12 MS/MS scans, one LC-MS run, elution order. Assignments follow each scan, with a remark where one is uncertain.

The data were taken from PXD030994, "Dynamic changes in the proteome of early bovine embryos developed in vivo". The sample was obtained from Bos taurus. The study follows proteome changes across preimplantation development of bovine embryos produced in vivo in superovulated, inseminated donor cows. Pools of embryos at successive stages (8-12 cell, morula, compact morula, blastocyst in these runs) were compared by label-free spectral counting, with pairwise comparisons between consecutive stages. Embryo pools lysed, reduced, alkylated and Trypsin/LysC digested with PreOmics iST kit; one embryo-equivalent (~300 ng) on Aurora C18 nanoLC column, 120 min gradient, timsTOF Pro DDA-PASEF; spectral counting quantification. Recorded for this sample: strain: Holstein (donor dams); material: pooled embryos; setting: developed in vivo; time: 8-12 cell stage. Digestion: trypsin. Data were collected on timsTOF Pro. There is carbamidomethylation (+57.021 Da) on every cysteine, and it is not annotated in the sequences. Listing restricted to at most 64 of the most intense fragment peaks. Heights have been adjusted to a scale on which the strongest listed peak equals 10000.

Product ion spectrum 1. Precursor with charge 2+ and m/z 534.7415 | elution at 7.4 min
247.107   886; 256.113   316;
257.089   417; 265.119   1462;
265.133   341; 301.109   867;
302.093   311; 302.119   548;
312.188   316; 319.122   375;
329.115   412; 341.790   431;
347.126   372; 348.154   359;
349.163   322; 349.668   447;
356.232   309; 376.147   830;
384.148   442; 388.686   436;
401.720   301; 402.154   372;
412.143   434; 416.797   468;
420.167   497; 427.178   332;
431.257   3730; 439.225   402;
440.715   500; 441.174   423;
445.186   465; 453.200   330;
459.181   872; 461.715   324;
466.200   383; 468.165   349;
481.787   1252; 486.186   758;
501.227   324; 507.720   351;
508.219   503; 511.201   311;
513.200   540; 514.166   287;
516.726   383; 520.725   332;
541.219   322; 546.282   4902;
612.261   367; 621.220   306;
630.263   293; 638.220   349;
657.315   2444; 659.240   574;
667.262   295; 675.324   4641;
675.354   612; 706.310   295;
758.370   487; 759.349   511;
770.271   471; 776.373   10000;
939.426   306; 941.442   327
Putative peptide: EYTEDGQVK
Estimated confidence: 0.99
Matched intensity: 60% | Order taken from the database: G6-K9
Identified fragments: 265.119 = a2, 265.133 = y5-NH3(2+), 301.109 = internal DGQ, 302.093 = internal EDG, 376.147 = b3-H2O, 388.686 = y7(2+), 431.257 = y4, 461.715 = y8-NH3(2+), 546.282 = y5, 638.220 = b5, 657.315 = y6-H2O, 675.324 = y6, 758.370 = y7-H2O, 759.349 = y7-NH3, 776.373 = y7, 939.426 = y8

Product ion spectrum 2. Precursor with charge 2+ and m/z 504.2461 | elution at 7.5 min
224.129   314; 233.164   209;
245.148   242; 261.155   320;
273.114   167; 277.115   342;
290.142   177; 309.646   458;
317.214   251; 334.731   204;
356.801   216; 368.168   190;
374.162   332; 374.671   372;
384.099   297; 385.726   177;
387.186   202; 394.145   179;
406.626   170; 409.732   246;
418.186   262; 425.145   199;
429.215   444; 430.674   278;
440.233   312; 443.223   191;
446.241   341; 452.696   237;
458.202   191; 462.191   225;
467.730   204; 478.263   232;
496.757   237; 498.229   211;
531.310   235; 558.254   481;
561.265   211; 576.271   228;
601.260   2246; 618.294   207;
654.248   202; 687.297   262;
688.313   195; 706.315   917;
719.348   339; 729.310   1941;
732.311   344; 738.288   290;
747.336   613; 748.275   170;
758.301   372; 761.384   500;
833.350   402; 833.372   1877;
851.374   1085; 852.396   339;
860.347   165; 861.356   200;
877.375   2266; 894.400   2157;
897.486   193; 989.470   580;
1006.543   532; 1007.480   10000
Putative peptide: LFEGDRDR
Estimated confidence: 0.99
Matched intensity: 63% | Order taken from the database: none
Identified fragments: 233.164 = a2, 261.155 = b2, 273.114 = y2-NH3, 290.142 = y2, 309.646 = y5(2+), 374.162 = y6(2+), 429.215 = b4-H2O, 446.241 = y3, 561.265 = y4, 601.260 = y5-NH3, 618.294 = y5, 729.310 = y6-H2O, 747.336 = y6, 833.372 = b7, 877.375 = y7-NH3, 894.400 = y7, 1007.480 = parent

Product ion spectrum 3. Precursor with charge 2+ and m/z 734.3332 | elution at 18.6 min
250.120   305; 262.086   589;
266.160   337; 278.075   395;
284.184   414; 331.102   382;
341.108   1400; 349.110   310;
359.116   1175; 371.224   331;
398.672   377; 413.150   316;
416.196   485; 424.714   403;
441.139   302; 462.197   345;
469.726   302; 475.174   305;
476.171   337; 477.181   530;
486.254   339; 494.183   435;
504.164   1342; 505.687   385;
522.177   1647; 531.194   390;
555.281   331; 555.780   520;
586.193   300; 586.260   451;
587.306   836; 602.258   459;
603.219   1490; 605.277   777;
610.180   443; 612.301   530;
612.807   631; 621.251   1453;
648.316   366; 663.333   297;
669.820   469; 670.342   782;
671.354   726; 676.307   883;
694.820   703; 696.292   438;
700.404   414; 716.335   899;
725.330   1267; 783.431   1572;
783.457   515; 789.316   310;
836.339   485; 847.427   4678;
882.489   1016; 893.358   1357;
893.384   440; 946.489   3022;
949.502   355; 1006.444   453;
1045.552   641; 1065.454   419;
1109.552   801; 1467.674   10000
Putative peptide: EDNYVIM(ox)TTTHK
Estimated confidence: 0.99
Matched intensity: 46% | Order taken from the database: I6-M7, T8-K12
Identified fragments: 266.160 = y2-H2O, 341.108 = b3-H2O, 359.116 = b3, 494.183 = a4, 504.164 = b4-H2O, 522.177 = b4, 555.281 = y9(2+), 587.306 = y5, 612.301 = y10(2+), 612.807 = y10(2+) 13C, 621.251 = b5, 669.820 = y11(2+), 670.342 = y6-CH4SO, 716.335 = y6-H2O, 725.330 = parent-H2O(2+), 783.431 = y7-CH4SO, 847.427 = y7, 882.489 = y8-CH4SO, 946.489 = y8, 1045.552 = y9-CH4SO, 1065.454 = b9-H2O, 1109.552 = y9

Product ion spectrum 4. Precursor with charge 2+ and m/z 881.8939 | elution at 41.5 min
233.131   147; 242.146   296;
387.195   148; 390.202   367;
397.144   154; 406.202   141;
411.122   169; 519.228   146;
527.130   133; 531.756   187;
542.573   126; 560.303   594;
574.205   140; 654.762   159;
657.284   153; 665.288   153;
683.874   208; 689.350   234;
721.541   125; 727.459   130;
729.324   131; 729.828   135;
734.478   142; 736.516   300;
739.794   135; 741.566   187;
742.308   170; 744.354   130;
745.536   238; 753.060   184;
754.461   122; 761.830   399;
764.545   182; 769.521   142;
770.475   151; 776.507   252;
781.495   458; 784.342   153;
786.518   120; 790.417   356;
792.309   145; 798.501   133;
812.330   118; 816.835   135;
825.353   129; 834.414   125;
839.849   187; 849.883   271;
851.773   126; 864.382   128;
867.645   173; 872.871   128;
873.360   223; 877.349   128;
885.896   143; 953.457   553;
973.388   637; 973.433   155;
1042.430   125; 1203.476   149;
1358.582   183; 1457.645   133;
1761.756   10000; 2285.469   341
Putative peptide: IQYEM(ox)EYTEGISQR
Estimated confidence: 0.90
Matched intensity: 17% | Order taken from the database: E4-E6, G10-I11, S12-R14
Identified fragments: 242.146 = b2, 387.195 = b3-H2O, 390.202 = y3, 560.303 = y5, 689.350 = y6, 792.309 = b6-H2O, 816.835 = y13-NH3(2+), 825.353 = y13(2+), 872.871 = parent-H2O(2+), 953.457 = y8, 973.388 = b7, 1203.476 = b9, 1358.582 = y11, 1457.645 = y12-CH4SO

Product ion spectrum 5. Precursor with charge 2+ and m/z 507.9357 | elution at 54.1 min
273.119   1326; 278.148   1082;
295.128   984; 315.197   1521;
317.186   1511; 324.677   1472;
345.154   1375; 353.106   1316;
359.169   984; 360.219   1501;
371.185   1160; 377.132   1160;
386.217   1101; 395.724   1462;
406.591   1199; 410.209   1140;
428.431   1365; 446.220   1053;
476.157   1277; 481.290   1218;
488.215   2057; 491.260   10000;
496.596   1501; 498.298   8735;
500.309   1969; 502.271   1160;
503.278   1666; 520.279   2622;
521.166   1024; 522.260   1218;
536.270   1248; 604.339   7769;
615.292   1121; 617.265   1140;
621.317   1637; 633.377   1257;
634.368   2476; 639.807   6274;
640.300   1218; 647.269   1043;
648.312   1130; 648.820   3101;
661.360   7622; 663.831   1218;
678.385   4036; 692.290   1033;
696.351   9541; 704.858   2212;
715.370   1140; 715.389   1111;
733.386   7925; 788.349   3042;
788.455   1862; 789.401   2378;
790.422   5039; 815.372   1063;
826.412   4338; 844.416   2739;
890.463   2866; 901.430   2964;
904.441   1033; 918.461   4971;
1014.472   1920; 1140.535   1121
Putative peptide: unassigned

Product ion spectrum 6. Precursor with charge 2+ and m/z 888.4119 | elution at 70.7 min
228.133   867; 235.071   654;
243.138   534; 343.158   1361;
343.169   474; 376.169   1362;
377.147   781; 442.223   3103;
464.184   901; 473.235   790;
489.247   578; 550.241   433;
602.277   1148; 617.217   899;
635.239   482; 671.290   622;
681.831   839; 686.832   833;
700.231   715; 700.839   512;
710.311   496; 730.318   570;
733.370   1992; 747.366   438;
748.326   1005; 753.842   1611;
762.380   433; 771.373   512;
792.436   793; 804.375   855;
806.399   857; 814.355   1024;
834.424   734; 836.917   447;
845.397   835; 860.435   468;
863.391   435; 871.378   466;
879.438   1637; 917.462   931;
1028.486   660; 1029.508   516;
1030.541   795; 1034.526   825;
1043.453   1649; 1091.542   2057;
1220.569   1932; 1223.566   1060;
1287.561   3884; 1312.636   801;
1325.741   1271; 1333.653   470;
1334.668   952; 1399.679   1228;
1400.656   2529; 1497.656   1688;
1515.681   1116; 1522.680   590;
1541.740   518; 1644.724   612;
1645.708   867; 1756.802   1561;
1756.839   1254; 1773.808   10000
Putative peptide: SM(ox)AASGNLGHTPFIDEL
Estimated confidence: 0.99
Matched intensity: 41% | Order taken from the database: S1-M2, G6-N7, G9-H10, P12-F13
Identified fragments: 235.071 = b2, 243.138 = y2-H2O, 376.169 = y3, 377.147 = b4, 464.184 = b5, 473.235 = internal PFID, 489.247 = y4, 602.277 = internal PFIDE, 635.239 = b7, 700.839 = b14(2+), 730.318 = b8-H2O, 733.370 = y6, 748.326 = b8, 762.380 = y15-H2O(2+), 771.373 = y15(2+), 814.355 = b16-NH3(2+), 834.424 = y7, 1028.486 = y9, 1043.453 = b11, 1223.566 = b13-CH4SO, 1287.561 = b13, 1312.636 = y12, 1399.679 = y13, 1400.656 = b14, 1497.656 = b15-H2O, 1515.681 = b15, 1541.740 = y15, 1644.724 = b16

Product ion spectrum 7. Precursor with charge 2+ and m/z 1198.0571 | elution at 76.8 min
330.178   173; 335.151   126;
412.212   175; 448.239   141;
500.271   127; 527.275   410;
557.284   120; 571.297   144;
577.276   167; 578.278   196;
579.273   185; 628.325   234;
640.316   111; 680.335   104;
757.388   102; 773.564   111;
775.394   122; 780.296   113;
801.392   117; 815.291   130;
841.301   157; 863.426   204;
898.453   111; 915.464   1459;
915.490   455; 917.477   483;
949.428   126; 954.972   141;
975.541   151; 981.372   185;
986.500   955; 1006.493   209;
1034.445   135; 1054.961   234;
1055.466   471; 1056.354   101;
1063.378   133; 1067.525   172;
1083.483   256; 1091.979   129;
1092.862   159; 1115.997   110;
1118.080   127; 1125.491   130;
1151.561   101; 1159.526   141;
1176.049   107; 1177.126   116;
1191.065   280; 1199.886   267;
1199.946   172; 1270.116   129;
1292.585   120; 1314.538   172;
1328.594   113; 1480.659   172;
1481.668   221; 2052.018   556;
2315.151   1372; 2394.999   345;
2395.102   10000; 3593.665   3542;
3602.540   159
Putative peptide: LVATDGAFSM(ox)DGDIAPLQEICR
Estimated confidence: 0.90
Matched intensity: 52% | Order taken from the database: L1-V2, A3-D5, S9-I14, P16-Q18, C21-R22
Identified fragments: 335.151 = y2, 448.239 = y3, 500.271 = b5, 557.284 = b6, 577.276 = y4, 628.325 = b7, 757.388 = b8-H2O, 775.394 = b8, 801.392 = y6-NH3, 898.453 = y7-NH3, 915.464 = y7, 986.500 = y8, 1083.483 = y20-NH3(2+), 1091.979 = y20(2+), 1480.659 = b15, 1481.668 = b15 13C, 2395.102 = parent

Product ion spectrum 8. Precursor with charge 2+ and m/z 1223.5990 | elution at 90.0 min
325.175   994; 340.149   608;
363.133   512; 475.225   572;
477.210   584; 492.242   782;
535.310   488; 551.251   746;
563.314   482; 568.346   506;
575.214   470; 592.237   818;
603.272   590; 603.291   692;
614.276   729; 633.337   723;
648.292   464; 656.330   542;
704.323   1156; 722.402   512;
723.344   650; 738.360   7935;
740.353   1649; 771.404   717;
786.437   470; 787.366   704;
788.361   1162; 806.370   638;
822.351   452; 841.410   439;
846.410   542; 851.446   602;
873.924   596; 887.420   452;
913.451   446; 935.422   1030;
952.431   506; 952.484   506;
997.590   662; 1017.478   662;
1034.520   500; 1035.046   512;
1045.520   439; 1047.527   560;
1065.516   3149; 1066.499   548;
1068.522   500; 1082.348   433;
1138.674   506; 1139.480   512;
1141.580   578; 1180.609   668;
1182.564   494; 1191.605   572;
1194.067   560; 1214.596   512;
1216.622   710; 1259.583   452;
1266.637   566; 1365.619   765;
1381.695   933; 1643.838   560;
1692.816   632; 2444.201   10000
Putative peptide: DVM(ox)LQTTFLDSINTLPTTYEK
Estimated confidence: 0.90
Matched intensity: 36% | Order taken from the database: D1-L4, T7-F8, S11-N13, P16-K21
Identified fragments: 475.225 = b4, 603.272 = b5, 704.323 = b6, 738.360 = y6, 787.366 = b7-H2O, 788.361 = b7-NH3, 851.446 = y7, 913.451 = y16-H2O(2+), 935.422 = b8-NH3, 952.431 = b8, 952.484 = y8, 1034.520 = y18-NH3(2+), 1047.527 = b9-H2O, 1065.516 = b9, 1214.596 = parent-H2O(2+), 1266.637 = y11, 1381.695 = y12

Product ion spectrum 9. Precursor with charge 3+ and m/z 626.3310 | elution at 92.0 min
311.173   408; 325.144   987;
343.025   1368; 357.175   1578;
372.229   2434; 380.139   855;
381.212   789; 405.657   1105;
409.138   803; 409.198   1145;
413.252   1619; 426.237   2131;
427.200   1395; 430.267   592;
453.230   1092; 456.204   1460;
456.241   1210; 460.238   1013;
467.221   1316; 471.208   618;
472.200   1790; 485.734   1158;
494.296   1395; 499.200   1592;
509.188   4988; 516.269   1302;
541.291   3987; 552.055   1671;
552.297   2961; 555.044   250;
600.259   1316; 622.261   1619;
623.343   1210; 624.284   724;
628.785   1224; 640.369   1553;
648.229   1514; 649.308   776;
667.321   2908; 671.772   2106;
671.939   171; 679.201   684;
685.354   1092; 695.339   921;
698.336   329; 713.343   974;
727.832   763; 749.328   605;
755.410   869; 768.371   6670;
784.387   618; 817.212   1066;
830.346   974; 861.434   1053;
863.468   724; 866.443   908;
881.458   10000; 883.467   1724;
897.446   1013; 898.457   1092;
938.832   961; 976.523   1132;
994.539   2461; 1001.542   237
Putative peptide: ALVEQVDQLLTDYEIK
Estimated confidence: 0.90
Matched intensity: 48% | Order taken from the database: A1-Q5, D7-Q8, Y13-K16
Identified fragments: 357.175 = internal VEQ, 380.139 = internal TDY, 456.241 = internal VEQV, 472.200 = internal EQVD, 509.188 = internal TDYE, 541.291 = b5, 552.297 = y4, 623.343 = b6-NH3, 640.369 = b6, 649.308 = y5-H2O, 667.321 = y5, 768.371 = y6, 866.443 = b8-NH3, 881.458 = y7, 883.467 = b8, 976.523 = y8-H2O, 994.539 = y8

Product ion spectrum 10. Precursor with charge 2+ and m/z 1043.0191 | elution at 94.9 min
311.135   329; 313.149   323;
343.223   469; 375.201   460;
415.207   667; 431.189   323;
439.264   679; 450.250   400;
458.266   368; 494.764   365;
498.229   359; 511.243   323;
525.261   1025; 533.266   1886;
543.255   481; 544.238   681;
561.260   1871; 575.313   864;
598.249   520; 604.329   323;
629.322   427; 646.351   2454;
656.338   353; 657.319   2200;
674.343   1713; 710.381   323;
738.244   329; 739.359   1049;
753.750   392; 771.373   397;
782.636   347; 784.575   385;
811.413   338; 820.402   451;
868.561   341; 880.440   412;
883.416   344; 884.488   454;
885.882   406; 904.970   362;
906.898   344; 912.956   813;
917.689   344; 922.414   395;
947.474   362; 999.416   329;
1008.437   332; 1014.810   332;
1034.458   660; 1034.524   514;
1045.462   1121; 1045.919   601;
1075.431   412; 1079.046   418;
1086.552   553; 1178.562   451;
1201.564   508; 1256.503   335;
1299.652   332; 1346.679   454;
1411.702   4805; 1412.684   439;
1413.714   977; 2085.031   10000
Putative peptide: FLNGELPLDSFIDVYQSK
Estimated confidence: 0.90
Matched intensity: 62% | Order taken from the database: F1-L2, G4-E5, P7-L8, D9-S10, F11-I12, D13-V14, Y15-K18
Identified fragments: 375.201 = b3, 525.261 = y4, 533.266 = a5, 543.255 = b5-H2O, 544.238 = b5-NH3, 561.260 = b5, 646.351 = a6, 656.338 = b6-H2O, 657.319 = b6-NH3, 674.343 = b6, 739.359 = y6, 884.488 = b8, 912.956 = y16(2+), 1034.524 = parent-NH3(2+), 1086.552 = b10, 1201.564 = y10, 1346.679 = b12, 1411.702 = y12, 2085.031 = parent

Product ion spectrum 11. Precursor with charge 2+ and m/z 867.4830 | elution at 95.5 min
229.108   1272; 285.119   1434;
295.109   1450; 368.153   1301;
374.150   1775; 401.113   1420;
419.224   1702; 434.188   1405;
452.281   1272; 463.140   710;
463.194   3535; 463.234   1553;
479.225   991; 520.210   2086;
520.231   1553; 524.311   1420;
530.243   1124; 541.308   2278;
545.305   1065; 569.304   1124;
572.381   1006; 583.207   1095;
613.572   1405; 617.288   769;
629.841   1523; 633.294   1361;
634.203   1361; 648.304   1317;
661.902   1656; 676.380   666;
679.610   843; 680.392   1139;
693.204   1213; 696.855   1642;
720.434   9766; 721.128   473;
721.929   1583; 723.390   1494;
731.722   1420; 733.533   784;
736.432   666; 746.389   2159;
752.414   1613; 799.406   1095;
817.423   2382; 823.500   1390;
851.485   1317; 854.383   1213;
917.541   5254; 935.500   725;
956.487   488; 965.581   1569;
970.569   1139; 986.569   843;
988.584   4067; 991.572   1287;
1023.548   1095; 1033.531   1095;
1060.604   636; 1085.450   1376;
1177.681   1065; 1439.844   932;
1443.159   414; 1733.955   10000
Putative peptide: FM(ox)PAGLIAGASLLMVVK
Estimated confidence: 0.90
Matched intensity: 46% | Order taken from the database: F1-M2, P3-A4, G9-K17
Identified fragments: 295.109 = b2, 374.150 = b3-H2O, 452.281 = internal PAGLI, 463.194 = b4, 520.231 = b5, 569.304 = b6-CH4SO, 633.294 = b6, 720.434 = y15(2+), 746.389 = b7, 799.406 = b8-H2O, 817.423 = b8, 917.541 = y9, 970.569 = y10-H2O, 988.584 = y10, 1439.844 = y15, 1733.955 = parent

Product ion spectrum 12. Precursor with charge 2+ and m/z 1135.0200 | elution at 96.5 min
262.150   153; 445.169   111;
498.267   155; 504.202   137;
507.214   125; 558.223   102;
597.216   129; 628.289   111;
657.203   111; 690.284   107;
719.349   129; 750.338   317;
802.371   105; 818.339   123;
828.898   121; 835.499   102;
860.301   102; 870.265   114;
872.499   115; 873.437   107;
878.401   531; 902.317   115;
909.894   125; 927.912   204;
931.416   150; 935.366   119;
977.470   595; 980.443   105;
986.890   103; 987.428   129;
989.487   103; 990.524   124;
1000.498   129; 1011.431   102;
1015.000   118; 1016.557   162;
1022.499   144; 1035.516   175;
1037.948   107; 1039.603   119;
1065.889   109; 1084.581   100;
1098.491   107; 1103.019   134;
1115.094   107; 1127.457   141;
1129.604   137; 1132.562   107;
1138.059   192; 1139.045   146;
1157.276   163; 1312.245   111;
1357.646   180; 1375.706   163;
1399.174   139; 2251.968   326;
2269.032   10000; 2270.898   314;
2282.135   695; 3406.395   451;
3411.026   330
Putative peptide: LQGM(ox)ENLEDVFVQMLDESR
Estimated confidence: 0.90
Matched intensity: 60% | Order taken from the database: L1-L7, D9-F11, M14-E17, S18-R19
Identified fragments: 262.150 = y2, 558.223 = b5-NH3, 750.338 = y6, 802.371 = b7, 878.401 = y7, 931.416 = b8, 977.470 = y8, 1103.019 = parent-CH4SO(2+), 2269.032 = parent